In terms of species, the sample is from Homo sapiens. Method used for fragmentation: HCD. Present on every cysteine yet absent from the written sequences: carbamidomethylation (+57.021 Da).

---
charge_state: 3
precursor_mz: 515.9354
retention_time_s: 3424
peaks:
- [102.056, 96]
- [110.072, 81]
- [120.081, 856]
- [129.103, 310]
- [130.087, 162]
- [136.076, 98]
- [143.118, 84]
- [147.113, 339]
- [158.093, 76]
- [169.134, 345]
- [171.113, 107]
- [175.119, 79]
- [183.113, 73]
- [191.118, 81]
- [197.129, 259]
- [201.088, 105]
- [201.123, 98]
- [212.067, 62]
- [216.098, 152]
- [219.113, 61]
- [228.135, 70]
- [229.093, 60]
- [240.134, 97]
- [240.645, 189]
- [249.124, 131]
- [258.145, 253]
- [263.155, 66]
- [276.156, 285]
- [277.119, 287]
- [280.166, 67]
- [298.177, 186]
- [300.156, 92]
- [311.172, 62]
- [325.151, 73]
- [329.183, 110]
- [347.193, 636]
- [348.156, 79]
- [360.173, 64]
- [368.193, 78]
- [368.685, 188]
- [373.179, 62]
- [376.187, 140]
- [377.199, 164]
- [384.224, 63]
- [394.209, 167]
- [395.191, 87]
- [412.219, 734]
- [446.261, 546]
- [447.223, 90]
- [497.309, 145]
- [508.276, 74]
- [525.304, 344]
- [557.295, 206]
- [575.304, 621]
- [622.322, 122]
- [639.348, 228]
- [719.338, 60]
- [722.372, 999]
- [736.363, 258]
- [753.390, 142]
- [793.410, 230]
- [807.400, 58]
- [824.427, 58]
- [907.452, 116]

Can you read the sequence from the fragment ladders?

The precursor at m/z 515.9354, charge 3+, has a neutral mass of 1544.784 Da.

Starting from water plus a proton (19.018), the y series reads from the C-terminus:
y1 147.113: +128.095 = K
y2 276.156: +129.043 = E
y3 347.193: +71.037 = A
y4 446.261: +99.068 = V
y5 575.304: +129.043 = E
y6 722.372: +147.068 = F
y7 793.410: +71.038 = A
y8 907.452: +114.042 = N
Step from the final y ion to the whole peptide (MH+): 638.34 = a stretch that the mass alone does not identify

Start at 1.007 (a proton) and follow the b series from the N-terminus:
b2 197.129: +196.122 = a gap that could be P + V
b3 298.177: +101.048 = T
b4 412.219: +114.042 = N
b5 525.304: +113.085 = L/I
b6 639.348: +114.044 = N
b7 753.390: +114.042 = N
b8 824.427: +71.037 = A

From these steps alone: [196.122 Da]TNLNNAFEVAEK. I and L are not distinguished.

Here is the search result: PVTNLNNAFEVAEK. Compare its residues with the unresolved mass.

196.122 Da is PV, whose residues add up to 196.121.
The peptide's calculated mass is 1544.783 Da.

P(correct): 99%
Annotation:
* 147.113 = y1
* 276.156 = y2
* 347.193 = y3
* 446.261 = y4
* 575.304 = y5
* 722.372 = y6
* 793.410 = y7
* 907.452 = y8
* 197.129 = b2
* 298.177 = b3
* 412.219 = b4
* 525.304 = b5
* 639.348 = b6
* 753.390 = b7
* 824.427 = b8
* 129.103 = y1-H2O
* 130.087 = y1-NH3
* 258.145 = y2-H2O
* 329.183 = y3-H2O
* 557.295 = y5-H2O
* 280.166 = b3-H2O
* 394.209 = b4-H2O
* 395.191 = b4-NH3
* 508.276 = b5-NH3
* 622.322 = b6-NH3
* 736.363 = b7-NH3
* 807.400 = b8-NH3
* 169.134 = a2
* 384.224 = a4
* 497.309 = a5
* 143.118 = int VA-CO
* 171.113 = int VA
* 183.113 = int VT-H2O
* 191.118 = int AF-CO
* 201.088 = int AE
* 201.123 = int VT
* 216.098 = int TN
* 219.113 = int AF
* 228.135 = int NL
* 229.093 = int NN
* 249.124 = int FE-CO
* 277.119 = int FE
* 300.156 = int EVA
* 348.156 = int AFE
* 376.187 = int FEV
* 447.223 = int AFEV
* 102.056 = immonium E
* 120.081 = immonium F